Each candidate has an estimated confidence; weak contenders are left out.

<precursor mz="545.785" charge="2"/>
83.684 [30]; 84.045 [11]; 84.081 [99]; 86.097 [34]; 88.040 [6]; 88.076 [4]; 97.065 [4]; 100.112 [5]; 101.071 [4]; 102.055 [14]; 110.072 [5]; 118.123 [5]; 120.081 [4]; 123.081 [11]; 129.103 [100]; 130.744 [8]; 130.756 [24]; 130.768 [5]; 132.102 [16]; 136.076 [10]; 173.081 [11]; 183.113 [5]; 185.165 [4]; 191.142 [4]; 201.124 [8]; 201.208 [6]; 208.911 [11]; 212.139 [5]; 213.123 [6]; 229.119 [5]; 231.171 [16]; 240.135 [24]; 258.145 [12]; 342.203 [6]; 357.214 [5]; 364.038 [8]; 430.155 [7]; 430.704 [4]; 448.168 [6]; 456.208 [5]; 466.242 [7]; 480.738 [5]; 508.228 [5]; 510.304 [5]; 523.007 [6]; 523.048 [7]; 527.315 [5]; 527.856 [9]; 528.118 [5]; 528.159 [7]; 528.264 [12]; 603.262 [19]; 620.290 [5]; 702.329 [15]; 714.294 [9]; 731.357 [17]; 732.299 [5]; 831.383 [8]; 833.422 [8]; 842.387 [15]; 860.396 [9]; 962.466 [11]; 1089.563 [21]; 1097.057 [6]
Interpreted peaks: 84.045 is Imm-E-H2O | 84.081 is Imm-K-NH3 | 86.097 is Imm-L/I | 102.055 is Imm-E | 132.102 is y1 | 231.171 is y2 | 240.135 is b2-H2O | 258.145 is b2 | 342.203 is y3-H2O | 357.214 is int(KEV) | 430.704 is b7 2+ | 456.208 is b4-H2O | 603.262 is b5 | 731.357 is b6 | 833.422 is y7 | 842.387 is b7-H2O | 860.396 is b7 | 962.466 is y8
Suggested sequence: KESEEKEVL
Reliability: confident, 99%
Chemical formula: C46H79N11O19
Bond coverage: 6 of 8
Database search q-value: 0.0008
Source protein: Serine/threonine-protein phosphatase 4 regulatory subunit 3A (PPP4R3A, Q6IN85)
Position in protein: 723-731

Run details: Species sampled: Homo sapiens. Proteolytic digestion was not part of the sample preparation. The instrument in this experiment was Q Exactive HF.